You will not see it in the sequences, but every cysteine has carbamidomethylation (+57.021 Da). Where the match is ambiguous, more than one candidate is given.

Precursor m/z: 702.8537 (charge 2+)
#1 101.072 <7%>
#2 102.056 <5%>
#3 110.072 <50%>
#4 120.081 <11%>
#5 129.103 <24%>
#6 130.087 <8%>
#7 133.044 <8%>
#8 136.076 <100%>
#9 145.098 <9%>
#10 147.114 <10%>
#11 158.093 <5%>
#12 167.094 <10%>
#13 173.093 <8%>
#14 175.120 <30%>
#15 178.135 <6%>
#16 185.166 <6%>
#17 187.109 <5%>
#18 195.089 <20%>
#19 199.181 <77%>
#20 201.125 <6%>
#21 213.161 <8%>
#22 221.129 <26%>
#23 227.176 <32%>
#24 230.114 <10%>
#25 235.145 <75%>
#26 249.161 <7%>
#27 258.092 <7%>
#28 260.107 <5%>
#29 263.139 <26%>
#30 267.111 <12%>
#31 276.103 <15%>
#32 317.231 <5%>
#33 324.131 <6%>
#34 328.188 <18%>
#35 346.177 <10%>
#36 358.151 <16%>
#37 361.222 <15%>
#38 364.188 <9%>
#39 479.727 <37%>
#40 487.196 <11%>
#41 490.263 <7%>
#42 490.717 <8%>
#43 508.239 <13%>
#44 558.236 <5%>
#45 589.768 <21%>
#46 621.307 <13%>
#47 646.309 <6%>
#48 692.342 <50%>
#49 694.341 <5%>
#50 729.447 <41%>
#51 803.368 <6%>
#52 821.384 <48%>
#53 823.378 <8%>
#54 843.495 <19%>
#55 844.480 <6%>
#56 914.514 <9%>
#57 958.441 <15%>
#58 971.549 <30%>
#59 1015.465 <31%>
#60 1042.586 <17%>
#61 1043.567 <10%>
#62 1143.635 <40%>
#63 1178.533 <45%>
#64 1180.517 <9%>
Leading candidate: IIYGHEAMESVR
Confidence: 0.99
Bonds covered: 10 of 11
Assigned peaks:
#1 101.072 <7%> none
#2 102.056 <5%> Imm-E
#3 110.072 <50%> Imm-H
#4 120.081 <11%> none
#5 129.103 <24%> none
#6 130.087 <8%> none
#7 133.044 <8%> none
#8 136.076 <100%> Imm-Y
#9 145.098 <9%> none
#10 147.114 <10%> none
#11 158.093 <5%> y1-NH3
#12 167.094 <10%> int GH-CO
#13 173.093 <8%> none
#14 175.120 <30%> y1
#15 178.135 <6%> none
#16 185.166 <6%> none
#17 187.109 <5%> int SV
#18 195.089 <20%> int GH
#19 199.181 <77%> a2
#20 201.125 <6%> none
#21 213.161 <8%> none
#22 221.129 <26%> none
#23 227.176 <32%> b2
#24 230.114 <10%> none
#25 235.145 <75%> none
#26 249.161 <7%> none
#27 258.092 <7%> none
#28 260.107 <5%> none
#29 263.139 <26%> none
#30 267.111 <12%> int HE
#31 276.103 <15%> none
#32 317.231 <5%> none
#33 324.131 <6%> int GHE
#34 328.188 <18%> none
#35 346.177 <10%> none
#36 358.151 <16%> int YGH
#37 361.222 <15%> y3
#38 364.188 <9%> none
#39 479.727 <37%> y8^2
#40 487.196 <11%> int YGHE
#41 490.263 <7%> y4
#42 490.717 <8%> none
#43 508.239 <13%> y9^2
#44 558.236 <5%> none
#45 589.768 <21%> y10^2
#46 621.307 <13%> y5
#47 646.309 <6%> y11^2
#48 692.342 <50%> y6
#49 694.341 <5%> parent-NH3^2
#50 729.447 <41%> none
#51 803.368 <6%> y7-H2O
#52 821.384 <48%> y7
#53 823.378 <8%> none
#54 843.495 <19%> none
#55 844.480 <6%> none
#56 914.514 <9%> none
#57 958.441 <15%> y8
#58 971.549 <30%> none
#59 1015.465 <31%> y9
#60 1042.586 <17%> none
#61 1043.567 <10%> none
#62 1143.635 <40%> none
#63 1178.533 <45%> y10
#64 1180.517 <9%> none

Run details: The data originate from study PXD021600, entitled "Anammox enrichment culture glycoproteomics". Organisms in this study: Candidatus Kuenenia stuttgartensis and Candidatus Brocadia sapporoensis. Sample conditions: material: enrichment culture biomass. Proteolysis was carried out with trypsin. Measured on Q Exactive (HCD).